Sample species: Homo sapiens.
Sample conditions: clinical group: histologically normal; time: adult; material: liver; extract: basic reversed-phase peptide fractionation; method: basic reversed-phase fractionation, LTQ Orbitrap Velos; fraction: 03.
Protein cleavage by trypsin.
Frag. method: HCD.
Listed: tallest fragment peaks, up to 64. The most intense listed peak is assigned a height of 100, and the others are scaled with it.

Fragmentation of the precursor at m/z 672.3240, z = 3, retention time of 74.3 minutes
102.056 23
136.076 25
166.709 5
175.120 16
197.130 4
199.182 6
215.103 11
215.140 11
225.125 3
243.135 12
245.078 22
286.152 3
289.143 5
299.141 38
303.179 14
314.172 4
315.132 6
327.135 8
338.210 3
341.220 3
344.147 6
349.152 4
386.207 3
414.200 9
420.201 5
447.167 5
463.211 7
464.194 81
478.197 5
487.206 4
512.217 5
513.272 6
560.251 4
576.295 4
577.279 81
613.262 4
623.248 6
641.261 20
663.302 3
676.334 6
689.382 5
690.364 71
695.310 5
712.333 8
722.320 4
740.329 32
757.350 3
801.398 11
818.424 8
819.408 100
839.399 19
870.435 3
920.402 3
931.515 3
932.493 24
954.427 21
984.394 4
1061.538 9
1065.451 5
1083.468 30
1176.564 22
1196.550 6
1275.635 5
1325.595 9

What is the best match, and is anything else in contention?
YYGGAEVVDEIELLC[Carbamidomethyl]Q[Deamidated]R [99%]

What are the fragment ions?
102.056 imm. E, 136.076 imm. Y, 175.120 y1, 215.103 internal-VD, 215.140 internal-EI-CO, 225.125 internal-EI-H2O, 243.135 internal-EI, 245.078 internal-DE, 286.152 y2-H2O, 289.143 y4 2+, 299.141 a2, 314.172 internal-VVD, 315.132 internal-GGAE, 327.135 b2, 344.147 internal-VDE, 349.152 internal-YGGA, 447.167 y3-NH3, 464.194 y3, 487.206 internal-DEIE, 512.217 b5, 560.251 y4-NH3, 577.279 y4, 613.262 a6, 623.248 b6-H2O, 641.261 b6, 690.364 y5, 712.333 a7, 722.320 b7-H2O, 740.329 b7, 801.398 y6-H2O, 819.408 y6, 839.399 b8, 932.493 y7, 954.427 b9, 1061.538 y8, 1065.451 b10-H2O, 1083.468 b10, 1176.564 y9, 1196.550 b11, 1275.635 y10, 1325.595 b12

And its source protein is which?
Serine hydroxymethyltransferase, mitochondrial (SHMT2, P34897), residues 105 to 121.

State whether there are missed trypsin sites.
No, none.

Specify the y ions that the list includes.
y1, y3, y4, y5, y6, y7, y8, y9 and y10.